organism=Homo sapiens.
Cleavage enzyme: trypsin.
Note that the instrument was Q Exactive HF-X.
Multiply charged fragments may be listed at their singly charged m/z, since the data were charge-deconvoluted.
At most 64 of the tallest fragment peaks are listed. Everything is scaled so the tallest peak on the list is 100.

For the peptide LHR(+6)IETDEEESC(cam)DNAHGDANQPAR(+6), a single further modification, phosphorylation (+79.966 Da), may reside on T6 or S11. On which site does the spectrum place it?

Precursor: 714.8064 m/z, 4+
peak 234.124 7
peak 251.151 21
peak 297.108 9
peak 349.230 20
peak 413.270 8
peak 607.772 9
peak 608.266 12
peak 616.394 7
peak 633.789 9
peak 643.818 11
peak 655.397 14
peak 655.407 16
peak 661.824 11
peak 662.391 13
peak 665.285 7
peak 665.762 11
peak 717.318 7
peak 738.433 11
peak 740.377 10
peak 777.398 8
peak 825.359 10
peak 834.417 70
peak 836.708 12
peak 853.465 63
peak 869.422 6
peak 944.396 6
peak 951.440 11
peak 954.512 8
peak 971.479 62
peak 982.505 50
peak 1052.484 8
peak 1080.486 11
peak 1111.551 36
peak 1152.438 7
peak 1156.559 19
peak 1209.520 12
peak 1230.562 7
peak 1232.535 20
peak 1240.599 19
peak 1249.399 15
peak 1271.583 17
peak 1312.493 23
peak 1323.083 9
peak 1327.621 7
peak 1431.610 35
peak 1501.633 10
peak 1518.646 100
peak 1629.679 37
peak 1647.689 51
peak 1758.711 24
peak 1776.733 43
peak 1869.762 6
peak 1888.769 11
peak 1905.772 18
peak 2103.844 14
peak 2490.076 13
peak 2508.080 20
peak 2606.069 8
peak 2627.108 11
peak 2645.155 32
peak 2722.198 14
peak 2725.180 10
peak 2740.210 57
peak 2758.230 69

The ions y14 at 1518.646, y15 at 1647.689 and y16 at 1776.733 fit T6 and not S11. The modification is placed on T6, which gives LHR(+6)IET(ph)DEEESC(cam)DNAHGDANQPAR(+6).

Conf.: 99%
Ions assigned: {"y14": 1518.646, "y8": 834.417, "b7-H3PO4": 853.465, "y9": 971.479, "y15": 1647.689, "b8-H3PO4": 982.505, "y16": 1776.733, "y15-H2O": 1629.679, "b9-H3PO4": 1111.551, "y13": 1431.610, "y23-H3PO4": 2645.155, "y16-H2O": 1758.711, "b2": 251.151, "y3": 349.230, "y22-H3PO4": 2508.080, "y11": 1156.559, "b10-H3PO4": 1240.599, "y17": 1905.772, "y12": 1271.583, "y19-H3PO4": 2103.844, "b5": 655.397, "b9": 1209.520, "b7": 951.440, "b8": 1080.486, "b6-H3PO4": 738.433, "y14-NH3": 1501.633, "y23-H3PO4²⁺": 1323.083, "y22": 2606.069, "b3": 413.270, "a8": 1052.484, "y7": 777.398, "b11-H3PO4": 1327.621, "y17-H2O²⁺": 944.396}